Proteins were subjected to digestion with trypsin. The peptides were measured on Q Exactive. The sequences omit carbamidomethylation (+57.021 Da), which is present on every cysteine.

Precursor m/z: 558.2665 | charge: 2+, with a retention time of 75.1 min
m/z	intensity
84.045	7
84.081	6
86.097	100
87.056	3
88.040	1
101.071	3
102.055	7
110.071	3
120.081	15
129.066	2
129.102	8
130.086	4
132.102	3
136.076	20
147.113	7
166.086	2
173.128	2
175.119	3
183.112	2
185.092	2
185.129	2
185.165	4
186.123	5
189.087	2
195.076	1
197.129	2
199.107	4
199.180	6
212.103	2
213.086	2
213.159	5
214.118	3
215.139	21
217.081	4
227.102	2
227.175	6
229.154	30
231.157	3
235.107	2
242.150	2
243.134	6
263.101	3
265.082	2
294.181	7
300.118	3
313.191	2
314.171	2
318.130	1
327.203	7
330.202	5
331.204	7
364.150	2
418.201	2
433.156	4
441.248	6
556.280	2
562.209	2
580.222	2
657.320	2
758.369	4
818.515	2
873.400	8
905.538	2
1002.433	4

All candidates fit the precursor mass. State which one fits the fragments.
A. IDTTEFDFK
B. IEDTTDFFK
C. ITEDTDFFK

B
A count of matched b and y ions gives 4 for A, 9 for B and 7 for C.

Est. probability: 99%
Peaks accounted for: imm E-H2O = 84.05 | imm K-NH3 = 84.08 | imm L/I = 86.10 | imm D = 88.04 | imm E = 102.06 | imm F = 120.08 | y1-H2O = 129.10 | y1-NH3 = 130.09 | y1 = 147.11 | internal DT-CO = 189.09 | a2 = 215.14 | internal DT = 217.08 | internal DF-CO = 235.11 | b2 = 243.13 | internal DF = 263.10 | y2 = 294.18 | internal DTT-H2O = 300.12 | internal DTT = 318.13 | internal TDF = 364.15 | internal DTTD = 433.16 | y3 = 441.25 | y4 = 556.28 | y5 = 657.32 | y6 = 758.37 | y7 = 873.40 | y8 = 1002.43